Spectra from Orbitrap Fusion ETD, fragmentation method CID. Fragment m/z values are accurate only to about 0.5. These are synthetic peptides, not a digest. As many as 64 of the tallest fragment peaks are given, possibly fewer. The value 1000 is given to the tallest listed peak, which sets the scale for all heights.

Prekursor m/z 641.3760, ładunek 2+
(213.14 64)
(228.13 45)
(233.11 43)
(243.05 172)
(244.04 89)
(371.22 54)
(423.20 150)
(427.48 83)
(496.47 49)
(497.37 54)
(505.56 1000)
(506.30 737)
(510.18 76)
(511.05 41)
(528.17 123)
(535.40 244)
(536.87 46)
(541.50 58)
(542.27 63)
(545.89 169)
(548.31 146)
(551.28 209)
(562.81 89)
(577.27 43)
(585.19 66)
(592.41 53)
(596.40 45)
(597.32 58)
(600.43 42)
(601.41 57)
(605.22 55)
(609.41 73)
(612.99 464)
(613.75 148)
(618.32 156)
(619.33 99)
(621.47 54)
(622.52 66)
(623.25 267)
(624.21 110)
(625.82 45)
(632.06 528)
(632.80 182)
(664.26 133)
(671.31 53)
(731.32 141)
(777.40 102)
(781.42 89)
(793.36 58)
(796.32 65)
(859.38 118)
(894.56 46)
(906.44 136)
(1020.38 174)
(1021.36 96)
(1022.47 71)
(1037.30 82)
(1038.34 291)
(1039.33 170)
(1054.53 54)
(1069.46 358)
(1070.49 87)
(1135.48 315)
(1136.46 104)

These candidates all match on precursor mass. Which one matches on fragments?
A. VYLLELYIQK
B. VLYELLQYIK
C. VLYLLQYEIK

It's B: VLYELLQYIK.

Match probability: 0.99
Fragment annotation:
* 213.14 = b2
* 243.05 = y2-NH3
* 423.20 = y3
* 535.40 = y8^2+
* 551.28 = y4
* 618.32 = b5
* 632.06 = prec-H2O^2+
* 664.26 = y5
* 731.32 = b6
* 777.40 = y6
* 859.38 = b7
* 906.44 = y7
* 1022.47 = b8
* 1069.46 = y8
* 1070.49 = y8 13C
* 1135.48 = b9
* 1136.46 = b9 13C